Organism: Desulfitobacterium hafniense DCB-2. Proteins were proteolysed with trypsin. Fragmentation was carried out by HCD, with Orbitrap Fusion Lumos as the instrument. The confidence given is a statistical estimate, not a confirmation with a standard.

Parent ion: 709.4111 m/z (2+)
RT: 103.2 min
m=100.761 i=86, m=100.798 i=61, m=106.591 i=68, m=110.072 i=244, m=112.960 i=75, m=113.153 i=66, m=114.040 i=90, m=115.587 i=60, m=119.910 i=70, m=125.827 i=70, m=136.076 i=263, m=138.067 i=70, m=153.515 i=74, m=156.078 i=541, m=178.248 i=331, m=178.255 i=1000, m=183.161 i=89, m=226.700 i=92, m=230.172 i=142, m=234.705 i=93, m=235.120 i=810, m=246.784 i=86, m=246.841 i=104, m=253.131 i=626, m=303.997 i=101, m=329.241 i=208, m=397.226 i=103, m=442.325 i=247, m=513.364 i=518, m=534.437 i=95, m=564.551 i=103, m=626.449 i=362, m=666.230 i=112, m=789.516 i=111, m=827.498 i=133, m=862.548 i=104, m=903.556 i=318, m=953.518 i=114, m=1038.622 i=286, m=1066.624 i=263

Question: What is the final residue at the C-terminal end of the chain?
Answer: H, that is, histidine.

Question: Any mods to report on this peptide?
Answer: Yes, this peptide has a TMT 6/10/11-plex tag on the N-terminus.

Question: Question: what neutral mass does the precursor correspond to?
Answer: First m/z − 1.00728, then × 2: 1416.808 Da.

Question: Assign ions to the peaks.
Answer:
156.078 y(1) +H
253.131 y(2) +P
329.241 b(1) +[TMT6plex]-V
442.325 b(2) +L
513.364 b(3) +A
626.449 b(4) +L
789.516 b(5) +Y
903.556 b(7) +GG
1066.624 b(8) +Y
138.067 y(1)-H2O
235.120 y(2)-H2O
1038.622 a(8)
110.072 imm H
136.076 imm Y
230.172 tag ion

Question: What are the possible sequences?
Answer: [TMT6plex]-VLALYGGYVPH (prob. 99%)

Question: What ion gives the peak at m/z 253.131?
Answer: For m/z 253.131, the assignment is y(2): the last 2 residues (PH), charge 1+.

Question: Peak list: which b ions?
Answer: b1, b2, b3, b4, b5, b7 and b8.

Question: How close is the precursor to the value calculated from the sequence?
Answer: Compared with the calculated m/z (709.4057), the error amounts to +7.6 ppm.